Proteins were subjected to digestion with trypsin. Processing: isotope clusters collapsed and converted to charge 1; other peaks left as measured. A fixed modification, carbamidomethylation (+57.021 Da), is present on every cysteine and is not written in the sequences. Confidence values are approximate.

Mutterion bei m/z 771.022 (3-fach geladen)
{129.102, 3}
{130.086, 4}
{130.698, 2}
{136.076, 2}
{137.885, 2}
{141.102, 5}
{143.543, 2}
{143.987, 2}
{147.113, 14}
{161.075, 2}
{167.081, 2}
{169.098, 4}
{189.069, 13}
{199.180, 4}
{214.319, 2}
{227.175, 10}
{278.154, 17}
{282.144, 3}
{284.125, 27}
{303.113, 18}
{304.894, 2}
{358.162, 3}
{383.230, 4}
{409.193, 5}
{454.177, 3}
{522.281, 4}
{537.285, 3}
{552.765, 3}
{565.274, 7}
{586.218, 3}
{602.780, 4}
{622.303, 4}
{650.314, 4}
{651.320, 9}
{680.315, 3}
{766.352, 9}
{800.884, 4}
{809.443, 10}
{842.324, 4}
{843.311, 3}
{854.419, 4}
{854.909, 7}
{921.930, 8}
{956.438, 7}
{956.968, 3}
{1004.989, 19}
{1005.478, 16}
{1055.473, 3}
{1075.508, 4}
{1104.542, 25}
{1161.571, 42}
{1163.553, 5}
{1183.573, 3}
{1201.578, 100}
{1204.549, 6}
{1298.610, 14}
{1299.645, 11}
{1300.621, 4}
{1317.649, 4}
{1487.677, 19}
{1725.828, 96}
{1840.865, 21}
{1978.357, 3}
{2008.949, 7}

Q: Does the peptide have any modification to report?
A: No, nothing to report.

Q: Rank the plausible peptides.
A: MGNPADPTTQHGPQIDELMMK - confident

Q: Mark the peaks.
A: y15 = 1725.828, y10 = 1161.571, internal PAD = 284.125, y9 = 1104.542, y16 = 1840.865, y18++ = 1004.989, b3 = 303.113, y2 = 278.154, y11 = 1298.610, y1 = 147.113, b2 = 189.069, y5 = 651.320, y6 = 766.352, internal PTTQH = 565.274, y18 = 2008.949, y17++ = 956.438, y15-NH3++ = 854.909, internal PA-CO = 141.102, y3 = 409.193, y4 = 522.281, y1-NH3 = 130.086, y15-H2O++ = 854.419, internal PA = 169.098, b5-NH3 = 454.177, y1-H2O = 129.102, y9++ = 552.765, internal IDE = 358.162, b6 = 586.218, a2 = 161.075

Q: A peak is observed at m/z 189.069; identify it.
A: mz=189.069; ion=b2; description=the first 2 residues (MG), charge 1+

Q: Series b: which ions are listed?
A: b2, b3 and b6.

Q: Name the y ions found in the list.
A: y1, y2, y3, y4, y5, y6, y9, y10, y11, y15, y16, y17 and y18.

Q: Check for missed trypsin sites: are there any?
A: No.